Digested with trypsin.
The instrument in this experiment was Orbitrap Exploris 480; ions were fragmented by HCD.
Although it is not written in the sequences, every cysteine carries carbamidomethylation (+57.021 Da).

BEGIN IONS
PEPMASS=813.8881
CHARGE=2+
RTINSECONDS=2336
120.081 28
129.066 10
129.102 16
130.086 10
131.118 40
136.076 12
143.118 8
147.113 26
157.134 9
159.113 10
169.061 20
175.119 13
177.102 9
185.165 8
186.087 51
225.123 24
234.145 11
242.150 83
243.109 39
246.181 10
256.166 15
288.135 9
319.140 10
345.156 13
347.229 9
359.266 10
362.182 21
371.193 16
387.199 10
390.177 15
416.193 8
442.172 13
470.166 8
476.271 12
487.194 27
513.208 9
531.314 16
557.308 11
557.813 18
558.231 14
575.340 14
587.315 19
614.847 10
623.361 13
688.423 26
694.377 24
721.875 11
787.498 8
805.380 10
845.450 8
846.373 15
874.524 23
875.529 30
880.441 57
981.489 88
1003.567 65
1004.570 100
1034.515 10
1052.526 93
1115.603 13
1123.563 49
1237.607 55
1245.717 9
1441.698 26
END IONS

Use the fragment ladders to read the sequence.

The precursor m/z of 813.8881 at charge 2+ translates to a neutral mass of 1625.762 Da.

The y ions, taken from the C-terminus, build up from water plus a proton (19.018):
y1 147.113: +128.095 = K
y2 246.181: +99.068 = V
y3 359.266: +113.085 = L/I
y5 531.314: +172.048 = possibly D + G (order not shown)
y6 694.377: +163.063 = Y
y(n) 880.441: +186.064 = possibly W, or A + D, or E + G (order not shown)
y(n) 981.489: +101.048 = T
y(n) 1052.526: +71.037 = A
y(n) 1123.563: +71.037 = A
y(n) 1237.607: +114.044 = N
y(n) 1441.698: +204.091 = possibly F + G (order not shown)
What remains between the final y ion and the whole peptide (MH+)? 185.07 = possibly A + N, or G + Q (order not shown)

Start at 1.007 (a proton) and follow the b series from the N-terminus:
b2 186.087: +185.080 = possibly A + N, or G + Q (order not shown)
b3 243.109: +57.022 = G
b4 390.177: +147.068 = F

That gives [185.080]GFNAAT[186.064]Y[172.048]LVK; these steps do not settle the rest. Read L as L or I.

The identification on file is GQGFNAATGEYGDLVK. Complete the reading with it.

The gap of 185.080 is GQ, calculated 185.080.
The gap of 186.064 is GE, calculated 186.064.
The gap of 172.048 is GD, calculated 172.048.
The peptide's calculated mass is 1625.769 Da.

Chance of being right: 99%
Fragment annotation:
imm(F)	120.081
y1-H2O	129.102
y1-NH3	130.086
imm(Y)	136.076
y1	147.113
b2-NH3	169.061
b2	186.087
b3	243.109
y2	246.181
int(GFN)	319.140
y3	359.266
a4	362.182
b4	390.177
b5-NH3	487.194
y5	531.314
b6-NH3	558.231
y6	694.377
p-NH3 2+	805.380
y8	880.441
y9	981.489
y10-H2O	1034.515
y10	1052.526
y11	1123.563
y12	1237.607
y14	1441.698